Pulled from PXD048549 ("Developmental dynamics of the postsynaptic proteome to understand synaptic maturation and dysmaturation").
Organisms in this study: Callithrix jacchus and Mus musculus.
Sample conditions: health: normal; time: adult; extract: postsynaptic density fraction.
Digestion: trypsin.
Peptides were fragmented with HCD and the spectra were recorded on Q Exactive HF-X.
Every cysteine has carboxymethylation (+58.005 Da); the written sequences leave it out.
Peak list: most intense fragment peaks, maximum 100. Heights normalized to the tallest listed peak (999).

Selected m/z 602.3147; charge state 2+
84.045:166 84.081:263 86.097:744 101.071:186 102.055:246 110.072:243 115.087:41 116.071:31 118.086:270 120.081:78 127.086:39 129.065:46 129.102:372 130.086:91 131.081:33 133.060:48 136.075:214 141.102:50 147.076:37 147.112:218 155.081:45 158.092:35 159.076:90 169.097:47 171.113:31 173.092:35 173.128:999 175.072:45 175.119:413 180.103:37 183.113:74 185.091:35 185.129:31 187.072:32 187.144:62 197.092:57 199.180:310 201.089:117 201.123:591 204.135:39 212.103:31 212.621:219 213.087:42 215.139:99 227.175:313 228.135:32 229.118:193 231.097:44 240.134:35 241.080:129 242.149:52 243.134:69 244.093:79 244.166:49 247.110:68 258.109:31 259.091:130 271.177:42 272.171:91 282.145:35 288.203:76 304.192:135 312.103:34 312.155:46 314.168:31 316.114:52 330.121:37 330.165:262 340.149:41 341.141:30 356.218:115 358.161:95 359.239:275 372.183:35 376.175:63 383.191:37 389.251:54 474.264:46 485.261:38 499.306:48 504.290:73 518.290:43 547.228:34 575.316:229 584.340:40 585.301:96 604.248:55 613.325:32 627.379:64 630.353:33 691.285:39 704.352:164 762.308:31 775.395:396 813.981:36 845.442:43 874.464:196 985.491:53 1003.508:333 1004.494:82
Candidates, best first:
1. TVEVAEGETLR (secure)
PTMs: none
Calculated mass: 1202.6143 Da
Precursor error: +0.5 ppm
Intensity explained: 44%
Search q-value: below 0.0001
Order taken from the database: T1-V2
Peak labels:
- immonium E-H2O, 84.05
- immonium L/I, 86.10
- immonium E, 102.06
- y1-NH3, 158.09
- a2, 173.13
- y1, 175.12
- b2-H2O, 183.11
- b2, 201.12
- internal AEG, 258.11
- y2-NH3, 271.18
- y2, 288.20
- b3-H2O, 312.16
- internal EGE, 316.11
- b3, 330.17
- y3, 389.25
- y4, 518.29
- y5, 575.32
- y6, 704.35
- y7, 775.40
- y8, 874.46
- y9-H2O, 985.49
- y9, 1003.51